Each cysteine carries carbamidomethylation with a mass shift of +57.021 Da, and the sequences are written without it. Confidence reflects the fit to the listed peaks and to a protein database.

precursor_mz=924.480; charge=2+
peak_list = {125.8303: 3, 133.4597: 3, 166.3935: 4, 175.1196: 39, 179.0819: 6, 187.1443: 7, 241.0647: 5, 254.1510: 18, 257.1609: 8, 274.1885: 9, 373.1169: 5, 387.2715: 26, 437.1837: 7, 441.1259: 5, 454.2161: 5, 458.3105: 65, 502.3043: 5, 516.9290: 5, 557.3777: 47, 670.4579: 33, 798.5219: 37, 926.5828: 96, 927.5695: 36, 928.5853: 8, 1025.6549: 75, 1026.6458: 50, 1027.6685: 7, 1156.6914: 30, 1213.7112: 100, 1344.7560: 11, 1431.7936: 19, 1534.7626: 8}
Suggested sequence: (ac)-TLCSMGMVQQLVALVR
Probability: 0.99
Also possible: nothing close
Mods: acetylation on the N-terminus
Formula: C78H138N22O23S3
Protein: Hsp70-binding protein 1 (HSPBP1, Q9NZL4)
Residues the ladder does not order: T1-C3
Fragment ions: y1 175.1196; y2-NH3 257.1609; y2 274.1885; y3 387.2715; y4 458.3105; y5 557.3777; y6 670.4579; y7 798.5219; y8 926.5828; y9 1025.6549; y10 1156.6914; y11 1213.7112; y12 1344.7560; y13 1431.7936

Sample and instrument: The sample was sourced from Homo sapiens. The method of fragmentation was HCD.